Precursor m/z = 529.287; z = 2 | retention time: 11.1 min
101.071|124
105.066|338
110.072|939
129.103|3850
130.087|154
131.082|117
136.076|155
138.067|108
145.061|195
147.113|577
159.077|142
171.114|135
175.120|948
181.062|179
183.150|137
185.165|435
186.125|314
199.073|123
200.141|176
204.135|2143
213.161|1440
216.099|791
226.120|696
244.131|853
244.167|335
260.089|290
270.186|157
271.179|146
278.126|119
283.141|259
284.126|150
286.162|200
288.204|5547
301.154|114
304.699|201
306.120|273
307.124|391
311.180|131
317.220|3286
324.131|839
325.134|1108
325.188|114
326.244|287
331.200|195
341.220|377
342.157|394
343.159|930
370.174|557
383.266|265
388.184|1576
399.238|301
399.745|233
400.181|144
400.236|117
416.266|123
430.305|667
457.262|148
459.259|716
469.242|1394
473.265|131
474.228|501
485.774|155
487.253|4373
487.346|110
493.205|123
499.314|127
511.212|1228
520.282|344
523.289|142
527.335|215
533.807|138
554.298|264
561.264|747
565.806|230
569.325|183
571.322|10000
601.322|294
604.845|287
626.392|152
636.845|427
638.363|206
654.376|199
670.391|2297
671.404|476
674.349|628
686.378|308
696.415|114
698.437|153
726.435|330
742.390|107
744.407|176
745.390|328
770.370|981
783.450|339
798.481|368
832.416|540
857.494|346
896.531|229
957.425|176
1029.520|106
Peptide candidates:
  SGDKVPADLR (secure, 99%)
Matched intensity: 48% | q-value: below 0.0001 | Protein match: Cation-transporting ATPase, E1-E2 family (DVU_1993, Q72AJ9) | Species: Nitratidesulfovibrio vulgaris | Residues the ladder does not order: P6-D8
Peak assignments: 145.061 b2+; 175.120 y1+; 244.131 b5++; 260.089 b3+; 271.179 y2-NH3+; 284.126 int. PAD; 286.162 y5++; 288.204 y2+; 301.154 int. GDK; 370.174 b4-H2O+; 388.184 b4+; 399.745 y7++; 457.262 y8++; 459.259 a5+; 469.242 b5-H2O+; 485.774 y9++; 487.253 b5+; 520.282 precursor-H2O++; 554.298 y5-NH3+; 571.322 y5+; 670.391 y6+; 770.370 b8+; 798.481 y7+
Looks chimeric with: VQSALSPSDR, charge 2, m/z 530.28; its peaks: 561.264 y5+; 674.349 y6+; 745.390 y7+; 832.416 y8+

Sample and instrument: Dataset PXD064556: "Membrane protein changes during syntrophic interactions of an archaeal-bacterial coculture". The study covers Nitratidesulfovibrio vulgaris str. Hildenborough and Methanococcus maripaludis S2. Sample details: material: whole cells; medium: CCMA medium, anaerobic, 37 °C; time: stationary phase. Enzymatic digestion was performed using trypsin. MS2 spectra: HCD, acquired on Orbitrap Exploris 480.